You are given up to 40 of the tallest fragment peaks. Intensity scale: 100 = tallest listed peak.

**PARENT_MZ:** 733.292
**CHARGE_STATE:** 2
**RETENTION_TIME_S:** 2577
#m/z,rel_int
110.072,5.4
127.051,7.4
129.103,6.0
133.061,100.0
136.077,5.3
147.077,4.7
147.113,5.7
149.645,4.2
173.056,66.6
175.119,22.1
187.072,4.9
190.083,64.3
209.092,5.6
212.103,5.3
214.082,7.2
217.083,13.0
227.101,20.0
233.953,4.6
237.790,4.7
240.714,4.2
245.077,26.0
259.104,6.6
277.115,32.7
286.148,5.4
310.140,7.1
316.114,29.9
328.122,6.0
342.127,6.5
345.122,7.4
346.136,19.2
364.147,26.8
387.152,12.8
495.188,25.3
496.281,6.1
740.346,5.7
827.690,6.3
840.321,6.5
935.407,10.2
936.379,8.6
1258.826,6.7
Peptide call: DEGDNPETIMSSGN 99%
PTMs: none; Molecular formula: C56H88N16O28S; Calculated monoisotopic mass: 1464.5675 Da; Protein: Sphingosine 1-phosphate receptor 1 (S1PR1, P21453)
Peak annotations:
133.061 y1
173.056 y2-NH3
190.083 y2
277.115 y3
364.147 y4
245.077 b2
495.188 y5
227.101 internal PE
346.136 y4-H2O
217.083 a2
935.407 y9
259.104 y3-H2O
209.092 internal PE-H2O
212.103 internal NP
187.072 internal EG

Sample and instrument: The material is from Homo sapiens. The fragmentation method was HCD.